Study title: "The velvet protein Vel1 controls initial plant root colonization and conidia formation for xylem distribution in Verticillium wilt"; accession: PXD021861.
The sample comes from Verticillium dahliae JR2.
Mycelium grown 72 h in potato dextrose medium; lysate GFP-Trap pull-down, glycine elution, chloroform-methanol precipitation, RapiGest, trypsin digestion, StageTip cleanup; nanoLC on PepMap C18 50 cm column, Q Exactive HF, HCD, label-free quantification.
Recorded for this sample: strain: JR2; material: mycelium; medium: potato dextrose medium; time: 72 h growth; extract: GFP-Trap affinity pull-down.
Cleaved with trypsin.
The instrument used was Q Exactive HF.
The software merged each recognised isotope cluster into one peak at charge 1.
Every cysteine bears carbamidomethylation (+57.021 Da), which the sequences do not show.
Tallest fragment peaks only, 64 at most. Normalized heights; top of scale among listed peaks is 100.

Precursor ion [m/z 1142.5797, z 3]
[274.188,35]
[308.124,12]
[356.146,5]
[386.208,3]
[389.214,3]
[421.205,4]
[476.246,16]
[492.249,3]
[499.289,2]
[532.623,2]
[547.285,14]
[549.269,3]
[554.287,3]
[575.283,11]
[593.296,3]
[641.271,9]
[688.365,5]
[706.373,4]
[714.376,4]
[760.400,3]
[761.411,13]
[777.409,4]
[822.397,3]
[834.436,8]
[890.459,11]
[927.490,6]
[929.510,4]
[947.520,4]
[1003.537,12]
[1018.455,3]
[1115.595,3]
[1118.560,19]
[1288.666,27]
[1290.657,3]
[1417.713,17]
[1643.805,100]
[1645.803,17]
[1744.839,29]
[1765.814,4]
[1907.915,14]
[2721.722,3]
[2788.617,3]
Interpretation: SGYIATLAGLSVGASAVYTPEEGLDLETLASDVR
Assignment confidence: firm, 99%
Molecular formula: C150H241N37O54 | Share of listed intensity explained: 87% | Bond coverage: 21 of 33 | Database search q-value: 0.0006 | Protein's organism: Verticillium dahliae | Measured neutral mass: 3424.717 Da | Residues the ladder does not order: S1-Y3, S11-V17, P20-E21, G23-L24, T28-L29, V33-R34
Matched peaks: y2 = 274.188, b3 = 308.124, int(PEE) = 356.146, y3 = 389.214, b4 = 421.205, y4 = 476.246, b5 = 492.249, y5 = 547.285, b6-H2O = 575.283, b6 = 593.296, int(PEEGLD) = 641.271, b7-H2O = 688.365, b7 = 706.373, y7 = 761.411, b8 = 777.409, y15^2 = 822.397, b9 = 834.436, y8 = 890.459, b10-H2O = 929.510, b10 = 947.520, y9 = 1003.537, b12-H2O = 1115.595, y10 = 1118.560, y12 = 1288.666, y13 = 1417.713, y15 = 1643.805, y16 = 1744.839, y17 = 1907.915